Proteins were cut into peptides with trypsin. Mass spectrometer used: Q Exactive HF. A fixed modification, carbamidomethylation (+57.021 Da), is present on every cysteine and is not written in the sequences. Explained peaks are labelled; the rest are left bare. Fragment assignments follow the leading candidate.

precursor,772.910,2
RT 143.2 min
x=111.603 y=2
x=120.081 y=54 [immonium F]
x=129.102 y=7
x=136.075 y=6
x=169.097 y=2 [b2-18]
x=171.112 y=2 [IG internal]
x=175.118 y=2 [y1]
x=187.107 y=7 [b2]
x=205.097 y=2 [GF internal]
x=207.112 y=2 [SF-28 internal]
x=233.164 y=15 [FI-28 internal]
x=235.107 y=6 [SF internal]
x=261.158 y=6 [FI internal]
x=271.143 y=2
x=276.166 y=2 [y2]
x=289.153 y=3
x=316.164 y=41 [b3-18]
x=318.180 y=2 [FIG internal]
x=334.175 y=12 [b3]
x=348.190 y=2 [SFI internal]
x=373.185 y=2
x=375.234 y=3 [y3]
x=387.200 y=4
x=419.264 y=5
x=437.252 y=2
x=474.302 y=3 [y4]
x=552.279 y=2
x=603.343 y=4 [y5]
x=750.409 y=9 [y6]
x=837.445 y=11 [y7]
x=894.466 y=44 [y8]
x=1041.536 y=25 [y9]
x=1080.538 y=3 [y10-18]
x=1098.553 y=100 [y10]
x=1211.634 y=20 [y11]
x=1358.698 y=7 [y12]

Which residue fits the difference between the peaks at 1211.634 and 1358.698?
Gap 147.064: phenylalanine (F), residue mass 147.068.

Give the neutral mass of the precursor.
It is 1543.805 Da, since (m/z − 1.00728) × 2 gives that value.

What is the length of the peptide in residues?
The peptide is 14 residues long.

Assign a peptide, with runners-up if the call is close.
VSFIGFGSFEVVTR
How sure: 99%
Other contenders: none in contention